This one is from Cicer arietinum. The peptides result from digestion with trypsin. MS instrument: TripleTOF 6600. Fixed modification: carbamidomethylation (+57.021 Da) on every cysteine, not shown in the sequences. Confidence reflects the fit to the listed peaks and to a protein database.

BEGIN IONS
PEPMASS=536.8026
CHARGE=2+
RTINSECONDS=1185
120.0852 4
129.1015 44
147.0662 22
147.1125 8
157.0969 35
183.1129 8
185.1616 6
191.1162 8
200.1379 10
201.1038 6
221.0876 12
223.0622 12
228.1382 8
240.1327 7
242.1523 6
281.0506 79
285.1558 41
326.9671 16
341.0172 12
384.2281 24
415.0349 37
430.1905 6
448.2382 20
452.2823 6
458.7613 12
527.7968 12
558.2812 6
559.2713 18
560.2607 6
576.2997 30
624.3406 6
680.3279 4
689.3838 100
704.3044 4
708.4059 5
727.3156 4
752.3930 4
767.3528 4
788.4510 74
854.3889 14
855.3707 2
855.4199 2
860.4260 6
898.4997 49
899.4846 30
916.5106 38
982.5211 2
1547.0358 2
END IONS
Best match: GVQVIQTAEK (confidence 99%)
Elemental formula: C46H81N13O16
Theoretical neutral mass: 1071.5924 Da
Bond coverage: 6 of 9
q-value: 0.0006
Protein: Uncharacterized protein LOC101495970 (LOC101495970, A0A1S2Z6C2)
Protein positions: 250-259
Order taken from the database: G1-V2, T7-E9
Fragment annotation:
- 129.10: a2+
- 147.11: y1+
- 157.10: b2+
- 242.15: internal IQ
- 285.16: b3+
- 384.23: b4+
- 430.19: internal QTAE
- 448.24: y4+
- 458.76: y8++
- 527.80: prec-H2O++
- 559.27: y5-NH3+
- 576.30: y5+
- 689.38: y6+
- 708.41: b7-H2O+
- 788.45: y7+
- 898.50: y8-H2O+
- 899.48: y8-NH3+
- 916.51: y8+